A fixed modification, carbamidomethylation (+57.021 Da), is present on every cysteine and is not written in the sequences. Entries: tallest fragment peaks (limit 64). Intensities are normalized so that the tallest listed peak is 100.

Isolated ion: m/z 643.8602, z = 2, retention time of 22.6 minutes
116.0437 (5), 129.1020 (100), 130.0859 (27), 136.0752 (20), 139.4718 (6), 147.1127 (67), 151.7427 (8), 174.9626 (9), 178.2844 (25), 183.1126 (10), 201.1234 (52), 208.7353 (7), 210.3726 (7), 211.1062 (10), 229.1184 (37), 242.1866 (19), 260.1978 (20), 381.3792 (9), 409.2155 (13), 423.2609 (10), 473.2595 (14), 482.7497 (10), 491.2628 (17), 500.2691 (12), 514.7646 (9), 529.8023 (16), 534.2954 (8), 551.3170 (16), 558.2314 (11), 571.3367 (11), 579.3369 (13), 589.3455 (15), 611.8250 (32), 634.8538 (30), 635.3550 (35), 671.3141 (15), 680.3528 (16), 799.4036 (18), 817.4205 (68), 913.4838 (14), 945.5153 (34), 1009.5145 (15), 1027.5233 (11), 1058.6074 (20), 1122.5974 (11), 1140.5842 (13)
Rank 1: EVLKHEQYIK (0.99)
Mods: none; Error: +2.2 ppm; Observed mass: 1285.706 Da
Assignments: 129.10 = y1-H2O, 130.09 = y1-NH3, 136.08 = imm Y, 147.11 = y1, 201.12 = a2, 211.11 = b2-H2O, 229.12 = b2, 242.19 = y2-H2O, 260.20 = y2, 409.22 = y6(2+), 423.26 = y3, 473.26 = y7(2+), 529.80 = y8(2+), 534.30 = y4-NH3, 551.32 = y4, 558.23 = int(HEQY), 579.34 = y9(2+), 589.35 = b5-H2O, 634.85 = precursor-H2O(2+), 635.36 = precursor-NH3(2+), 680.35 = y5, 799.40 = y6-H2O, 817.42 = y6, 945.52 = y7, 1009.51 = b8-H2O, 1027.52 = b8, 1058.61 = y8, 1122.60 = b9-H2O

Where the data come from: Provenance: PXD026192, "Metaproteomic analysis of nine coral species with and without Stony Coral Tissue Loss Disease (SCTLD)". Sample conditions: organism: Meandrina meandrites; material: coral nubbin (tissue with skeleton). Proteins were subjected to digestion with trypsin. Instrument: Orbitrap Fusion Lumos.